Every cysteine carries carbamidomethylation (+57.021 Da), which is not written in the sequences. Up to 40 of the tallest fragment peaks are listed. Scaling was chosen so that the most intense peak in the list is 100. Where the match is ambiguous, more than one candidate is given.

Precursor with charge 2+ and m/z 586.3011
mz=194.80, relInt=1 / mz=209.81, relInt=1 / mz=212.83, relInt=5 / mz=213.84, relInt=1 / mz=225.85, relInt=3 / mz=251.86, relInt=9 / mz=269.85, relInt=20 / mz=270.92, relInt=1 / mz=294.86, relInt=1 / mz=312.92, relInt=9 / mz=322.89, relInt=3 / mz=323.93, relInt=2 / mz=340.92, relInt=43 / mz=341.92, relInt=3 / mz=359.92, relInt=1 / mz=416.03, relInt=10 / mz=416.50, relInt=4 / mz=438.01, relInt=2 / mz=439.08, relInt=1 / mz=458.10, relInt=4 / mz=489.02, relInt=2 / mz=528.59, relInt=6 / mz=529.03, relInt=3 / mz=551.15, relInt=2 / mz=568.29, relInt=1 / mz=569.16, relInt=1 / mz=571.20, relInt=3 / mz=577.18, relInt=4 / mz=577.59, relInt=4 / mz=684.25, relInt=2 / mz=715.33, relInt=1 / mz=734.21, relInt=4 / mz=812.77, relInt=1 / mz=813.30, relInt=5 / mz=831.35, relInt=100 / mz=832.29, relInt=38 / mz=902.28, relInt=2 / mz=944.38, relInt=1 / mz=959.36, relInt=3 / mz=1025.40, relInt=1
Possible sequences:
- DPGAPPVDYIK (99%)
PTMs: none; Monoisotopic mass: 1170.5921 Da; Matched intensity: 84%; Backbone bonds with an ion: 5 of 10; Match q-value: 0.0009; Order taken from the database: P6-K11
Peak identities:
y6: 734.21
y7 +P: 831.35
y7^2: 416.03
y9 +GA: 959.36
y10^2 +P: 528.59
b2 +DP: 212.83
b3 +G: 269.85
b4 +A: 340.92
b5 +P: 438.01
y7-H2O: 813.30
b3-H2O: 251.86
b4-H2O: 322.89
a4: 312.92
parent-H2O^2: 577.18
y7 isotope: 832.29

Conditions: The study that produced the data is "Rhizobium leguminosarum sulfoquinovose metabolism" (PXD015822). Sample organism: Rhizobium cf. leguminosarum. Recorded for this sample: material: whole cell lysate; treatment: sulfoquinovose. The digesting enzyme was trypsin. Mass spectrometer: LTQ Orbitrap Elite. Fragmentation method: CID. The fragment scans are low resolution (about ±0.5 m/z).